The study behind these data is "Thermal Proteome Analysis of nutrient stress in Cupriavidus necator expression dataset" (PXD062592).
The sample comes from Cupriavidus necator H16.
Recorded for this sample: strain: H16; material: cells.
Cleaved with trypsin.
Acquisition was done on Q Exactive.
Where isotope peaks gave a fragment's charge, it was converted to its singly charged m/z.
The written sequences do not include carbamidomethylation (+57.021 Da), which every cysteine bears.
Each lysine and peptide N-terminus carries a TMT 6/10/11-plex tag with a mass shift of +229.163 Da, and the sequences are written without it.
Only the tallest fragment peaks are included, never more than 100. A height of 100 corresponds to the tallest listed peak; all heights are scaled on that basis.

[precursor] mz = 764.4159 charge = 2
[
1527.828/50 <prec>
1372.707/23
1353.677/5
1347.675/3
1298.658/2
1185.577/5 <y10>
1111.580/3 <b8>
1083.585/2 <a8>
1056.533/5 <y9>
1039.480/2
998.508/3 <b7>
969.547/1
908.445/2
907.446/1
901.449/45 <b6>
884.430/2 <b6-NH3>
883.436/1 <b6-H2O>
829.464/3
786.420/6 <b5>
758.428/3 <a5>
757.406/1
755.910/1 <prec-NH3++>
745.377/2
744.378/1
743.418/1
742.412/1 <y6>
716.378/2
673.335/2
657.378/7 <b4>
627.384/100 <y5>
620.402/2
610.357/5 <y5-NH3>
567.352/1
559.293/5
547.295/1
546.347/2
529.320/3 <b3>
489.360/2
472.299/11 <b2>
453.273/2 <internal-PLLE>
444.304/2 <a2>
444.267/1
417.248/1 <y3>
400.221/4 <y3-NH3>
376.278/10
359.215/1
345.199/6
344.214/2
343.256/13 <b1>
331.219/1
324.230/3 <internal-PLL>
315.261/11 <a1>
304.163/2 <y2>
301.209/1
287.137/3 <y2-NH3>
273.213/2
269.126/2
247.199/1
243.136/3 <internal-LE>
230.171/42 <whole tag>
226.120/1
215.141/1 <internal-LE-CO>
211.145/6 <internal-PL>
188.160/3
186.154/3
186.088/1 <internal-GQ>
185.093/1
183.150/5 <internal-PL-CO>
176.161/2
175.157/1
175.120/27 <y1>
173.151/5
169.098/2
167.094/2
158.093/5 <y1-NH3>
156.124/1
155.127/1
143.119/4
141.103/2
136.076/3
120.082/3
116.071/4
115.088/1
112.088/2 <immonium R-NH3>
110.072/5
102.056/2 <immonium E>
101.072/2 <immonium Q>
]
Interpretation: IEGQEDPLLER 99%
Mods: only the fixed ones
Elemental formula: C63[13C]4H111N16[15N]O23
Theoretical neutral mass: 1526.8143 Da
Precursor error: +1.9 ppm
Intensity explained: 74%
Cleavages seen: 10 of 10
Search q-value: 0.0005
Protein: ABC-type transporter, periplasmic component: FeTfamily (H16_A0759, Q0KDL4)
Species: Cupriavidus necator
Order not shown by the fragments: none